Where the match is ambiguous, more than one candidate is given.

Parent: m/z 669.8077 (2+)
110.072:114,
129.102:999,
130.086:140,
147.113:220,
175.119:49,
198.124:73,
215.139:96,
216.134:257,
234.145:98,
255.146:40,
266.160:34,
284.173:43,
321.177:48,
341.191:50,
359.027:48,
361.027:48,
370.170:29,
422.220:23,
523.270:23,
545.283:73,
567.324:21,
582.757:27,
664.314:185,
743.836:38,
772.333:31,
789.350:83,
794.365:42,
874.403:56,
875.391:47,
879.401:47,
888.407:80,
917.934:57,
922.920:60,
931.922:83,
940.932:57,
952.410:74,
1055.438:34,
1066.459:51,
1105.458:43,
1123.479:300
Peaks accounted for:
- y1+, 147.113
- y2+, 284.173
- y3+, 341.191
- y5+, 545.283
- y7+, 789.350
- y8+, 952.410
- y9+, 1066.459
- y10+, 1123.479
- b2+, 216.134
- b10+, 1055.438
- y1-H2O+, 129.102
- y1-NH3+, 130.086
- y2-H2O+, 266.160
- y7-NH3+, 772.333
- y10-H2O+, 1105.458
- b2-H2O+, 198.124
- b3-H2O+, 255.146
- b4-NH3+, 370.170
- immonium H, 110.072
Proposed peptide: SKGNYDEGFGHK
Posterior probability: 0.99
Other possibilities: none found
Molecular formula: C58H83N17O20; Theoretical neutral mass: 1337.6000 Da; Precursor mass error: +0.6 ppm; Bonds covered: 8 of 11; Stretches of unproven order: S1-K2, D6-E7, G8-F9

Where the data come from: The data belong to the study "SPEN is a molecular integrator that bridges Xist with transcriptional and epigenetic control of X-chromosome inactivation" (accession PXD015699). Organism: Mus musculus. Recorded for this sample: material: nuclear extract; extract: GFP-trap immunoprecipitate. Enzyme used for proteolysis: trypsin. Fragmentation was carried out by HCD, with Q Exactive HF-X as the instrument.